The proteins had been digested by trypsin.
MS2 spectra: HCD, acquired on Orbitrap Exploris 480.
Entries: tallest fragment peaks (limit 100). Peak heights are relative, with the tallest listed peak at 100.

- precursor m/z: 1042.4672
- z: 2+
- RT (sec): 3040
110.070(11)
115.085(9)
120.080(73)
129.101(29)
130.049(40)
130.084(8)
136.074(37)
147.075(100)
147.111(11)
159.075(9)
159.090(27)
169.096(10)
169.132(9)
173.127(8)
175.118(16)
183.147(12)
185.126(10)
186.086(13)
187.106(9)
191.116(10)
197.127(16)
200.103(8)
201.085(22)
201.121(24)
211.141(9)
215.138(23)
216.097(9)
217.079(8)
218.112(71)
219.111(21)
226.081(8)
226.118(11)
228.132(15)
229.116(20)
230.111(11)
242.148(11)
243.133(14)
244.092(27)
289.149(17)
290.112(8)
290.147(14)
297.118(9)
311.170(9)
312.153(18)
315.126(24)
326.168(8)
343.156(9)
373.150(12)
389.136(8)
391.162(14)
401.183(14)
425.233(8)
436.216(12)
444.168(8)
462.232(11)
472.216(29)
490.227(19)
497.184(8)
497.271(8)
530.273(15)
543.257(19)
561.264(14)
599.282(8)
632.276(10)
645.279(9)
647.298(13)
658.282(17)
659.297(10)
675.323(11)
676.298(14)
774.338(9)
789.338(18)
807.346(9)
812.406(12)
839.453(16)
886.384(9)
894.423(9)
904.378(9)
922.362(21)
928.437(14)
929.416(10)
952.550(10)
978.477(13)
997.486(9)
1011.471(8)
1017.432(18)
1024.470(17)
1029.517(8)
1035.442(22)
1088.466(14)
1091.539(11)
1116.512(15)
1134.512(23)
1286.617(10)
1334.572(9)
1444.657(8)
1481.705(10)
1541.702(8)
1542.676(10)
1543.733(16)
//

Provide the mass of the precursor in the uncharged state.
2082.920 Da, which is the difference m/z − 1.00728 multiplied by 2.

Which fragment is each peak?
147.075 (y1) | 218.112 (y2) | 289.149 (y3) | 436.216 (y4) | 159.075 (b2) | 290.112 (b3) | 391.162 (b4) | 490.227 (b5) | 561.264 (b6) | 676.298 (b7) | 807.346 (b8) | 922.362 (b9) | 1035.442 (b10) | 1134.512 (b11) | 1334.572 (b13) | 130.049 (y1-17) | 200.103 (y2-18) | 201.085 (y2-17) | 373.150 (b4-18) | 472.216 (b5-18) | 543.257 (b6-18) | 658.282 (b7-18) | 1017.432 (b10-18) | 1116.512 (b11-18) | 462.232 (a5) | 173.127 (internal TV-28) | 186.086 (internal AN) | 191.116 (internal AF-28) | 201.121 (internal TV) | 216.097 (internal NE-28) | 219.111 (internal AF) | 226.081 (internal NE-18) | 229.116 (internal DL) | 244.092 (internal NE) | 290.147 (internal AFA) | 297.118 (internal EAN-18) | 315.126 (internal EAN) | 444.168 (internal EANE) | 120.080 (Imm-F)

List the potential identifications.
TGMTVADMDLVEANEAFAAQ
Reliability: 0.99